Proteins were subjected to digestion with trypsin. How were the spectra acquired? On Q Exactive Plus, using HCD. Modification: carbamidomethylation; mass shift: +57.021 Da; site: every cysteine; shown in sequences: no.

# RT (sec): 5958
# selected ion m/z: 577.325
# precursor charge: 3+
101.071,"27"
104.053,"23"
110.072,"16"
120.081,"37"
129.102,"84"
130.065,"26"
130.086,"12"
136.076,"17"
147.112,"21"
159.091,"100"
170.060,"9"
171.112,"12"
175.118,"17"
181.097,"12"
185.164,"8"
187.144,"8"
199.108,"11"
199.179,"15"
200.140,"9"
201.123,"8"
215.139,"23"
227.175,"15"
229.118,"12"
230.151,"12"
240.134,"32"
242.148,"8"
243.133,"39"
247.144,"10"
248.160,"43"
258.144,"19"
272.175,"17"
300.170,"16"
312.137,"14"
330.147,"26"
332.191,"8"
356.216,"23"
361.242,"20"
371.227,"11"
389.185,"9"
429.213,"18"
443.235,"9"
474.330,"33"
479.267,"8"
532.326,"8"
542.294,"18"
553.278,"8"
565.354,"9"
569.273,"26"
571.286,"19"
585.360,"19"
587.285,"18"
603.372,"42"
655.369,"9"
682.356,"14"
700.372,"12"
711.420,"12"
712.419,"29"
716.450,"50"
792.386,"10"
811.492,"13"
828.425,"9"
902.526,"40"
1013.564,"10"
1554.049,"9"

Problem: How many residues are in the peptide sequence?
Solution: The peptide has 14 residues.

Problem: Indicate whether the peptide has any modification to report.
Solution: None.

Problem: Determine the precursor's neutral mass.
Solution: First m/z − 1.00728, then × 3: 1728.953 Da.

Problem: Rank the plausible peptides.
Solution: EKPTMLQWIELLTK - very high, 99%

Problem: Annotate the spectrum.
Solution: 159.091 immonium W; 129.102 y_1-H2O; 716.450 y_6; 248.160 y_2; 603.372 y_5; 902.526 y_7; 243.133 IE internal; 474.330 y_4; 240.134 b_2-H2O; 101.071 immonium Q; 569.273 b_5-H2O; 330.147 PTM internal; 104.053 immonium M; 356.216 IEL internal; 215.139 LT internal; 147.112 y_1; 361.242 y_3; 571.286 PTMLQ internal; 258.144 b_2; 585.360 y_5-H2O; 429.213 WIE internal; 542.294 WIEL internal; 587.285 b_5; 272.175 WI-CO internal; 300.170 WI internal; 227.175 LL internal; 199.179 LL-CO internal; 312.137 PTM-H2O internal; 682.356 b_6-H2O; 130.086 y_1-NH3; 181.097 PT-H2O internal; 171.112 PT-CO internal; 700.372 b_6; 230.151 a_2; 199.108 PT internal; 1013.564 y_8-NH3; 828.425 b_7; 242.148 LQ internal; 187.144 LT-CO internal